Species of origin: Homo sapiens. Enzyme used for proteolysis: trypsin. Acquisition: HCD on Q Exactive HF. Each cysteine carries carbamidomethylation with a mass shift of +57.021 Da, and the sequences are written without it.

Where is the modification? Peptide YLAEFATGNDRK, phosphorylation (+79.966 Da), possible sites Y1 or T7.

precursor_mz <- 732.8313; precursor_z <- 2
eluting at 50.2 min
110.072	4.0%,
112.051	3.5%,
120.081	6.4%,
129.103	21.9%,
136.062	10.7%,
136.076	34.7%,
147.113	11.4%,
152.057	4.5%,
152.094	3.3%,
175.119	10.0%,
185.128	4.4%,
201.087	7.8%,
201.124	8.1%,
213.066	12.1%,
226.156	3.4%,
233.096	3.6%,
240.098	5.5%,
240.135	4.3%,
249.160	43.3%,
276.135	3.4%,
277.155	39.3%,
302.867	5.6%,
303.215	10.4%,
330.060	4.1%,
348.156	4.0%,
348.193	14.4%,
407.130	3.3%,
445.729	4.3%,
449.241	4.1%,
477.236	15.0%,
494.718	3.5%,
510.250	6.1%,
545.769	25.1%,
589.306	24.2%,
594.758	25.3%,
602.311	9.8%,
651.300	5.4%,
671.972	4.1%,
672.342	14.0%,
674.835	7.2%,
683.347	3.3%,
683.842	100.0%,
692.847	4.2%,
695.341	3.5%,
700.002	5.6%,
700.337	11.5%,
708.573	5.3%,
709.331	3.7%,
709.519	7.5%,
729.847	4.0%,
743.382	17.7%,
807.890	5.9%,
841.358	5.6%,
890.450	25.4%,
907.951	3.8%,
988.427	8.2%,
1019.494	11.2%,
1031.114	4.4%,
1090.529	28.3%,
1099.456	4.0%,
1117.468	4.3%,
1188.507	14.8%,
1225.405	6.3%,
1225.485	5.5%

b2 at 277.155, b4 at 477.236 and y10(2+) at 594.758 can be explained by T7 but not by Y1. Modification site T7, peptide YLAEFAT(+79.97)GNDRK.

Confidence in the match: 99%
Explained peaks: immonium F (120.081); y1-H2O (129.103); immonium Y (136.076); y1 (147.113); internal LA (185.128); internal AE (201.087); a2 (249.160); b2 (277.155); y2 (303.215); internal AEF (348.156); b3 (348.193); y8-H3PO4(2+) (445.729); a4 (449.241); b4 (477.236); y8(2+) (494.718); y9-H3PO4(2+) (510.250); y10-H3PO4(2+) (545.769); y5 (589.306); y10(2+) (594.758); y11-H3PO4(2+) (602.311); y11(2+) (651.300); y6-H3PO4 (672.342); precursor-H3PO4(2+) (683.842); b6 (695.341); y7-H3PO4 (743.382); y7 (841.358); y8-H3PO4 (890.450); y8 (988.427); y9-H3PO4 (1019.494); y10-H3PO4 (1090.529); y9-H2O (1099.456); y9 (1117.468); y10 (1188.507)